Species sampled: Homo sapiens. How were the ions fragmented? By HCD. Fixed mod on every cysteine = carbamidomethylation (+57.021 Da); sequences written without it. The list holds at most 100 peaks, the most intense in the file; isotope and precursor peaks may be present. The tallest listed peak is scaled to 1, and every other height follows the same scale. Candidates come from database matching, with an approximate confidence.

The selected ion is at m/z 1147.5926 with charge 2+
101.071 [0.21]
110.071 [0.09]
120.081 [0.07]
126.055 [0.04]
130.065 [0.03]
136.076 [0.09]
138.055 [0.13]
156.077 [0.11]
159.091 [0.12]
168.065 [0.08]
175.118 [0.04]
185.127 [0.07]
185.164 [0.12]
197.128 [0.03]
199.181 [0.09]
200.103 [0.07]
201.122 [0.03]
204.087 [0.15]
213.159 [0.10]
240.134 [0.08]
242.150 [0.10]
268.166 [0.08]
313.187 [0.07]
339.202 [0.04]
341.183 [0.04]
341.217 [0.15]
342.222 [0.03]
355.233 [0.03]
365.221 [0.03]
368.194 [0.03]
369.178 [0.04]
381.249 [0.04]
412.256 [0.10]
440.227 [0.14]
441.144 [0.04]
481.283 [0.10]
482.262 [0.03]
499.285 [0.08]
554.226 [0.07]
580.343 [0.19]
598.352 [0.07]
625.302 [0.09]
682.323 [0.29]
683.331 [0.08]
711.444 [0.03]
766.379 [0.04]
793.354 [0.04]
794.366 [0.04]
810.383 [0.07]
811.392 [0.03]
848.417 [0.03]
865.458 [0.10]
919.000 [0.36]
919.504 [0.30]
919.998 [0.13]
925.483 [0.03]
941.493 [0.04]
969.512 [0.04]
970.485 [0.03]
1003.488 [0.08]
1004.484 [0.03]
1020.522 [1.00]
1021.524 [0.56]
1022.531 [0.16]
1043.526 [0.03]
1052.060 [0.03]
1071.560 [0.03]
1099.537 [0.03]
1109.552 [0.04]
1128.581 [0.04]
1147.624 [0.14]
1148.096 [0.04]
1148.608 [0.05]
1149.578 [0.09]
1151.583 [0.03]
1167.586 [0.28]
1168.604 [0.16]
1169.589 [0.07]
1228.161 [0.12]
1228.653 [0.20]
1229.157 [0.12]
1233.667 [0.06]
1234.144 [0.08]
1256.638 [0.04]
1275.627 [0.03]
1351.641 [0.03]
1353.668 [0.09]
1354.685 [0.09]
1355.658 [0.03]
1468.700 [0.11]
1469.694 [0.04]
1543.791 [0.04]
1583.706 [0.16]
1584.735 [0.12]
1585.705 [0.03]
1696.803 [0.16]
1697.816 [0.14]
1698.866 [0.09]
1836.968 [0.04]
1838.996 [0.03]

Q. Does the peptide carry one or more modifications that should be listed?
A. Negative.

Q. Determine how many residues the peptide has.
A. 21 amino acid residues.

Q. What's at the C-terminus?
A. H (histidine).

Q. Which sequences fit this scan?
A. VLQASVLDDWFPLQGGQGQVH, very high

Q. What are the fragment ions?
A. y1 = 156.077 | y4 = 440.227 | y6 = 625.302 | y7 = 682.323 | y8 = 810.383 | y10 = 1020.522 | y11 = 1167.586 | y12 = 1353.668 | y13 = 1468.700 | y14 = 1583.706 | y15 = 1696.803 | b2 = 213.159 | b3 = 341.217 | b4 = 412.256 | b5 = 499.285 | b6 = 598.352 | b7 = 711.444 | b9 = 941.493 | y8-NH3 = 793.354 | y10-NH3 = 1003.488 | b5-H2O = 481.283 | b5-NH3 = 482.262 | b6-H2O = 580.343 | b10-H2O = 1109.552 | b11-H2O = 1256.638 | a2 = 185.164 | internal QA = 200.103 | internal LQ = 242.150 | internal LQA = 313.187 | internal PLQ = 339.202 | immonium Q = 101.071 | immonium H = 110.071 | immonium F = 120.081 | immonium W = 159.091 | b3 M+1 = 342.222 | y7 M+1 = 683.331 | y8 M+1 = 811.392 | y10-NH3 M+1 = 1004.484 | y10 M+1 = 1021.524 | y10 M+2 = 1022.531 | y13 M+1 = 1469.694 | y15 M+1 = 1697.816

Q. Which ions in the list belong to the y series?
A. y1, y4, y6, y7, y8, y10, y11, y12, y13, y14 and y15.